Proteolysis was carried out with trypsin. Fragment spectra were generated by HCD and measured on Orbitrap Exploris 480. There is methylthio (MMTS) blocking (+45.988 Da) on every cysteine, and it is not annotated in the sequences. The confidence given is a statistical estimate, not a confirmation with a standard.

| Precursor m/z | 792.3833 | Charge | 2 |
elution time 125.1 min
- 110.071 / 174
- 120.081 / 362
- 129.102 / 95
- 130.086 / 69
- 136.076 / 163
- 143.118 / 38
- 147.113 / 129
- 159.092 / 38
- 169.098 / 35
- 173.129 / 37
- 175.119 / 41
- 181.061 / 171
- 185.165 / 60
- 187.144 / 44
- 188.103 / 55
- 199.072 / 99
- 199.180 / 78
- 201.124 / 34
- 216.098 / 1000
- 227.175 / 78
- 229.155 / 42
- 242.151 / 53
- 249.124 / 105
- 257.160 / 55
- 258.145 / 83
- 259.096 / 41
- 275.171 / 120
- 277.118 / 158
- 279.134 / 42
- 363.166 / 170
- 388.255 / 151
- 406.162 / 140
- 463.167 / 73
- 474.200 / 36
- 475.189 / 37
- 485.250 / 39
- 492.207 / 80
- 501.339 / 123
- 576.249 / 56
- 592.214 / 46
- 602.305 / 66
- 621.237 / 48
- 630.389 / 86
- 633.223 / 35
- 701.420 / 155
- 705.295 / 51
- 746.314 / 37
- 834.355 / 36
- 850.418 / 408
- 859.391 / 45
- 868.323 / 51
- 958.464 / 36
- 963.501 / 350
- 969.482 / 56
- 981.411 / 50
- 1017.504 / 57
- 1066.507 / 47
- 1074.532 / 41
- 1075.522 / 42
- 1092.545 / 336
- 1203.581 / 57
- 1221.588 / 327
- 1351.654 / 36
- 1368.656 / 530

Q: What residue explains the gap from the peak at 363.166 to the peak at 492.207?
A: Spacing 129.041 -> glutamate (E), residue mass 129.043.

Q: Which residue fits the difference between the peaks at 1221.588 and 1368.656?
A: gap=147.068; residue=phenylalanine (F); residue mass=147.068

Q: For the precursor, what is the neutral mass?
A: 1582.752 Da = 2 × (m/z − 1.00728).

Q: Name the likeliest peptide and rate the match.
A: SQFEELCAELLQK
Assignment confidence: 99%

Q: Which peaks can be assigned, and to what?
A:
m/z 216.098: b2
m/z 1368.656: y11
m/z 850.418: y7
m/z 120.081: F immonium
m/z 963.501: y8
m/z 1092.545: y9
m/z 1221.588: y10
m/z 363.166: b3
m/z 277.118: int(FE)
m/z 701.420: y6
m/z 388.255: y3
m/z 406.162: int(FEE)
m/z 147.113: y1
m/z 501.339: y4
m/z 275.171: y2
m/z 249.124: int(FE-CO)
m/z 199.072: b2-NH3
m/z 129.102: y1-H2O
m/z 630.389: y5
m/z 258.145: y2-NH3
m/z 492.207: b4
m/z 227.175: int(LL)
m/z 199.180: int(LL-CO)
m/z 463.167: int(ELCA)
m/z 130.086: y1-NH3
m/z 1203.581: y10-H2O
m/z 188.103: a2
m/z 257.160: y2-H2O
m/z 242.151: int(LQ)
m/z 1075.522: y9-NH3
m/z 1074.532: y9-H2O
m/z 474.200: b4-H2O

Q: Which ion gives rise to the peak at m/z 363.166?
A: Peak m/z 363.166 -> b3: the first 3 residues (SQF), charge 1+.

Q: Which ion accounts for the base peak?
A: The peak at m/z 216.098 comes from b2, that is, the first 2 residues (SQ), charge 1+.

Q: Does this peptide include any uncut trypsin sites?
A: Missed cleavages: none.

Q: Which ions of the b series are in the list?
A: b2, b3 and b4.